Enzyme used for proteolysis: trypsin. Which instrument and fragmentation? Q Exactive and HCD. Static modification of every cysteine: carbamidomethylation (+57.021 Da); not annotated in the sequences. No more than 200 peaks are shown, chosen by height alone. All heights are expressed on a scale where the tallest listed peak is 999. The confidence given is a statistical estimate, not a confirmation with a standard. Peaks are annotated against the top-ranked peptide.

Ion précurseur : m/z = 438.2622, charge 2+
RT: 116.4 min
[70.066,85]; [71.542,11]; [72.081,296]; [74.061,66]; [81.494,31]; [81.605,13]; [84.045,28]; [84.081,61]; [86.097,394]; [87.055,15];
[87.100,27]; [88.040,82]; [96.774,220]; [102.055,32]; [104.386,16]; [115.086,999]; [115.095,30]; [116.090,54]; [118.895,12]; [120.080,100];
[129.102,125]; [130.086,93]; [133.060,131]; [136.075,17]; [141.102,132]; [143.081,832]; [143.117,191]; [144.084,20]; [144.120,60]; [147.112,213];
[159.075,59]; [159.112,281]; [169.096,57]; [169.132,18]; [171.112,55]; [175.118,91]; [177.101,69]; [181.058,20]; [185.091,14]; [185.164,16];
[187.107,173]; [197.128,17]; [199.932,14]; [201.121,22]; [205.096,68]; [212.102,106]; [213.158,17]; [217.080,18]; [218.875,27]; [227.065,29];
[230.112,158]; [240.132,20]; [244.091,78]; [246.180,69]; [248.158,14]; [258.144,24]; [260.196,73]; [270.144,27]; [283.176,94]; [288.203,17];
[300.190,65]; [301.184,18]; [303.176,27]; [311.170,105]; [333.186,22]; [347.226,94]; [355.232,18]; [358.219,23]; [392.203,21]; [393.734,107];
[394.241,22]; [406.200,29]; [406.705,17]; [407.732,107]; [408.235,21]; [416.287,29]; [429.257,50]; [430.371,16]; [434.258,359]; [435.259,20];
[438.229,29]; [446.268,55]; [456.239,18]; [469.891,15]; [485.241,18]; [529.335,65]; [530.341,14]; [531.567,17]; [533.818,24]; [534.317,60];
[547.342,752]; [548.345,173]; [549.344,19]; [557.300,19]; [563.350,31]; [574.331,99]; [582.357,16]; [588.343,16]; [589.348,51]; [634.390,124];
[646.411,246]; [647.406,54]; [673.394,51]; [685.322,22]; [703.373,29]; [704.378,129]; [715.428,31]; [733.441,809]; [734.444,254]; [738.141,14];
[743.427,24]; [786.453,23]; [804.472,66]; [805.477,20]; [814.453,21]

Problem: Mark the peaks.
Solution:
  147.112 y1 +K
  260.196 y2 +L
  347.226 y3 +S
  434.258 y4 +S
  547.342 y5 +L
  646.411 y6 +V
  733.441 y7 +S
  804.472 y8 +A
  143.081 b2 +AA
  230.112 b3 +S
  129.102 y1-H2O
  130.086 y1-NH3
  529.335 y5-H2O
  715.428 y7-H2O
  358.219 y7-H2O 2+
  393.734 y8-H2O 2+
  212.102 b3-H2O
  311.170 b4-H2O
  115.086 a2
  429.257 parent-H2O 2+
  159.075 int. AS
  159.112 int. SV-CO
  169.096 int. SV-H2O
  185.164 int. VL-CO
  187.107 int. SV
  201.121 int. LS
  213.158 int. VL
  240.132 int. ASV-H2O
  258.144 int. ASV
  300.190 int. SVL
  72.081 imm(V)
  84.081 imm(K-NH3)
  86.097 imm(L/I)
  87.100 imm(L/I) iso1
  116.090 a2 iso1
  144.084 b2 iso1
  435.259 y4 iso1
  530.341 y5-H2O iso1
  548.345 y5 iso1
  549.344 y5 iso2
  734.444 y7 iso1
  805.477 y8 iso1

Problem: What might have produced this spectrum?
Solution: AASVLSSLK (secure, 99%)

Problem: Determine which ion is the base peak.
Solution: The signal at m/z 115.086 is annotated a2: the first 2 residues (AA), charge 1+, minus CO.

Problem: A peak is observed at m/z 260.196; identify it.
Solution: The ion at m/z 260.196 is y2, corresponding to the last 2 residues (LK), charge 1+.